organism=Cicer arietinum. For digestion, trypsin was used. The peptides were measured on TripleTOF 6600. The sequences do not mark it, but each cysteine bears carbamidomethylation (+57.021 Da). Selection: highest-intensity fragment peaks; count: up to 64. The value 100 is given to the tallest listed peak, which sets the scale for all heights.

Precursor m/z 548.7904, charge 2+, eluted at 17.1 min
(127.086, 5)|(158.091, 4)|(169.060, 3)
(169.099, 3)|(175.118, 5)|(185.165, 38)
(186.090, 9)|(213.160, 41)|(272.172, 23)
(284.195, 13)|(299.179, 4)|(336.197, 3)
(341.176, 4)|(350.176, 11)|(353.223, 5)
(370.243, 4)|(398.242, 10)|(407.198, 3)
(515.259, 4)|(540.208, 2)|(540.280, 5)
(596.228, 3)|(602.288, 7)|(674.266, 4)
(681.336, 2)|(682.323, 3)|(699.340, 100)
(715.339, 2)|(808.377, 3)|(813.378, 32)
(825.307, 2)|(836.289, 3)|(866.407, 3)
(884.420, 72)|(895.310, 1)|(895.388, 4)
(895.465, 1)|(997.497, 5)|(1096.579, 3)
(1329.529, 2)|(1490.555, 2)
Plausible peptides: {"VLANPSNEPR": 0.99}
Formula: C46H77N15O16
Calculated mass: 1095.5673 Da
Matched intensity: 86%
Backbone bonds with an ion: 8 of 9
Protein match: 1-aminocyclopropane-1-carboxylate oxidase homolog 4-like (LOC101488870, A0A3Q7K748)
Residues: 294-303
Precursor neutral mass: 1095.566 Da
Stretches of unproven order: N7-E8
Assignments: 158.091 [y1-NH3+] | 175.118 [y1+] | 185.165 [a2+] | 213.160 [b2+] | 272.172 [y2+] | 284.195 [b3+] | 350.176 [y6++] | 370.243 [a4+] | 398.242 [b4+] | 407.198 [y7++] | 515.259 [y4+] | 540.280 [precursor-NH3++] | 602.288 [y5+] | 681.336 [y6-H2O+] | 682.323 [y6-NH3+] | 699.340 [y6+] | 808.377 [b8-NH3+] | 813.378 [y7+] | 866.407 [y8-H2O+] | 884.420 [y8+] | 997.497 [y9+] | 1096.579 [precursor+]